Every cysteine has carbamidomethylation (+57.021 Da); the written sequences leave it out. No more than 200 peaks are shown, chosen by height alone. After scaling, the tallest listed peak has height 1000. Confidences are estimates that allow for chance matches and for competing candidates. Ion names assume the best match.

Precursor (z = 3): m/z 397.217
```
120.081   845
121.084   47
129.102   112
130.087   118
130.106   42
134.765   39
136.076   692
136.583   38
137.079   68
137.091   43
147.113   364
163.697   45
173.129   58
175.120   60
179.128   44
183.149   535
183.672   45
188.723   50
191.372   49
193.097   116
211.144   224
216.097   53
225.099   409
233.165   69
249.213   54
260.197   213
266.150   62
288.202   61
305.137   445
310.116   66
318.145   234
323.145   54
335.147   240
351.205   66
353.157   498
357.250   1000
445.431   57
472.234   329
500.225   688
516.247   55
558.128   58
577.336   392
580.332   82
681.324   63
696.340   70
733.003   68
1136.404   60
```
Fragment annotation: 147.113 -> y1; 260.197 -> y2; 357.250 -> y3; 179.128 -> y3++; 577.336 -> y5; 225.099 -> b2; 353.157 -> b3; 500.225 -> b4; 129.102 -> y1-H2O; 130.087 -> y1-NH3; 335.147 -> b3-H2O; 472.234 -> a4; 183.149 -> internal-PI-CO; 211.144 -> internal-PI; 216.097 -> internal-SQ; 318.145 -> internal-GYP; 120.081 -> imm F; 136.076 -> imm Y; 121.084 -> imm F M+1; 137.079 -> imm Y M+1
Interpretation: HSQFIGYPIK
Estimated confidence: very high, 99%
Could also be: n/a
Modifications: none
Formula: C57H84N14O14
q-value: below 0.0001

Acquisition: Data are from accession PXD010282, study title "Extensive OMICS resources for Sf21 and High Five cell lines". Species listed for the study: Spodoptera frugiperda and Trichoplusia ni. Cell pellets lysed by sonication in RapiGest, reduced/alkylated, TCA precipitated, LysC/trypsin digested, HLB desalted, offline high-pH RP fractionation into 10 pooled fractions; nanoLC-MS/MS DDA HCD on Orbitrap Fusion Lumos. Sample conditions: strain: High Five; material: cells; extract: tryptic peptides, high pH reversed-phase prefractionated; method: MaxQuant Andromeda peak list, HCD FTMS. The proteins were cleaved with trypsin. The peak lists were processed by MaxQuant, which moves fragments of known charge to their 1+ m/z.